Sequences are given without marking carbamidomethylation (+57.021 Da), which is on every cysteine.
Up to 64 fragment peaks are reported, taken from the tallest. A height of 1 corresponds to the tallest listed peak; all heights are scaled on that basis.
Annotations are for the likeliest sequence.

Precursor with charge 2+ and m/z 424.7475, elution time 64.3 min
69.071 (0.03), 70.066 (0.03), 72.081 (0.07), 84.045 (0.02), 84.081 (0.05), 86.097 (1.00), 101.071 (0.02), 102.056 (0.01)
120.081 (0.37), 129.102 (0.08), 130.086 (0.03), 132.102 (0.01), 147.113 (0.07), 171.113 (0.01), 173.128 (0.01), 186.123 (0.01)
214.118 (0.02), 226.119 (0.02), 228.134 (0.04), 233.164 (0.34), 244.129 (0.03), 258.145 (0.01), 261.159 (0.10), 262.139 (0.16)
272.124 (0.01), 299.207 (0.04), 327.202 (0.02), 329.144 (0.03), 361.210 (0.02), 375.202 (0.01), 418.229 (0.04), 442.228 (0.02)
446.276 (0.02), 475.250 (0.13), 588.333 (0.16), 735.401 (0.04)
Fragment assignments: 147.113 y1; 262.139 y2; 361.210 y3; 418.229 y4; 475.250 y5; 588.333 y6; 735.401 y7; 261.159 b2; 129.102 y1-18; 130.086 y1-17; 244.129 y2-18; 233.164 a2; 171.113 int(LG); 214.118 int(GGV); 228.134 int(LGG); 272.124 int(GVD); 327.202 int(LGGV); 329.144 int(GGVD); 375.202 int(FLGG); 72.081 Imm-V; 84.081 Imm-K-17; 86.097 Imm-L/I; 120.081 Imm-F
Proposed peptide: IFLGGVDK
Conf.: 99%
Not ruled out: nothing close
Modifications: none
Calculated monoisotopic mass: 847.4804 Da
Share of listed intensity explained: 91%
Residues the ladder does not order: none

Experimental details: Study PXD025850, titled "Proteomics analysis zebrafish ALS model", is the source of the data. Organism of origin: Danio rerio. Sample details: material: whole larvae; time: 6 days post fertilization. Proteolysis was carried out with trypsin. The measurements were made on Q Exactive.